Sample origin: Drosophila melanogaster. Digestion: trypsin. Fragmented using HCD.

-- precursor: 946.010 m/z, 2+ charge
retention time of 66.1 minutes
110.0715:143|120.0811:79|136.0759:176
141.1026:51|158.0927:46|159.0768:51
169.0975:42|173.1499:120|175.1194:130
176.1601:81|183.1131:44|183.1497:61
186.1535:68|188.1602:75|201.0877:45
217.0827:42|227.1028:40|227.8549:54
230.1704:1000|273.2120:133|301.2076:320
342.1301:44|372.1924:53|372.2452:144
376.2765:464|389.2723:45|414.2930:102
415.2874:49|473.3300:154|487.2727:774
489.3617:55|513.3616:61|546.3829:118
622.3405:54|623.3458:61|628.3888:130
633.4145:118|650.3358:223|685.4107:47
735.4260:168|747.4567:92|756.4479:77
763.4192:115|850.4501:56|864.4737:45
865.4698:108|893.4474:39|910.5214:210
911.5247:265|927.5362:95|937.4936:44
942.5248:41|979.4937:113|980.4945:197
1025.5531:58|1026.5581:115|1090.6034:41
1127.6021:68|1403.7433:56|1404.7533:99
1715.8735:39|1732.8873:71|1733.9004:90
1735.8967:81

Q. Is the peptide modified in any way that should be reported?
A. Yes, it is modified: a TMT 6/10/11-plex tag on the N-terminus and a TMT 6/10/11-plex tag on K14.

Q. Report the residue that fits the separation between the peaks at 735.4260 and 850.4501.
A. Peak-to-peak difference 115.0241; matches aspartate (D), residue mass 115.0269.

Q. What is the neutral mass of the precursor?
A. The expression (m/z − 1.00728) × 2 evaluates to 1890.005 Da.

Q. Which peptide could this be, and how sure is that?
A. [+229.1629]-ALVDGAWVDSSNAK[+229.1629]
Reliability: 90%
Other possibilities: none in contention

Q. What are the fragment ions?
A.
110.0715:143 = ?|120.0811:79 = ?|136.0759:176 = ?
141.1026:51 = ?|158.0927:46 = ?|159.0768:51 = ?
169.0975:42 = ?|173.1499:120 = ?|175.1194:130 = ?
176.1601:81 = ?|183.1131:44 = ?|183.1497:61 = ?
186.1535:68 = ?|188.1602:75 = ?|201.0877:45 = ?
217.0827:42 = ?|227.1028:40 = ?|227.8549:54 = ?
230.1704:1000 = tag ion|273.2120:133 = a1|301.2076:320 = b1
342.1301:44 = ?|372.1924:53 = ?|372.2452:144 = ?
376.2765:464 = y1|389.2723:45 = ?|414.2930:102 = b2
415.2874:49 = ?|473.3300:154 = ?|487.2727:774 = ?
489.3617:55 = ?|513.3616:61 = b3|546.3829:118 = ?
622.3405:54 = ?|623.3458:61 = ?|628.3888:130 = b4
633.4145:118 = ?|650.3358:223 = ?|685.4107:47 = b5
735.4260:168 = y5|747.4567:92 = ?|756.4479:77 = b6
763.4192:115 = ?|850.4501:56 = y6|864.4737:45 = ?
865.4698:108 = ?|893.4474:39 = ?|910.5214:210 = ?
911.5247:265 = ?|927.5362:95 = ?|937.4936:44 = ?
942.5248:41 = b7|979.4937:113 = ?|980.4945:197 = ?
1025.5531:58 = ?|1026.5581:115 = ?|1090.6034:41 = ?
1127.6021:68 = ?|1403.7433:56 = ?|1404.7533:99 = ?
1715.8735:39 = ?|1732.8873:71 = ?|1733.9004:90 = ?
1735.8967:81 = ?

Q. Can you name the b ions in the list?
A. b1, b2, b3, b4, b5, b6 and b7.

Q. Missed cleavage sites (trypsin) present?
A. Missed sites: 0.

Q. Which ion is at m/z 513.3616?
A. At m/z 513.3616: b3, corresponding to the first 3 residues (ALV), charge 1+.

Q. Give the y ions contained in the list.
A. y1, y5 and y6.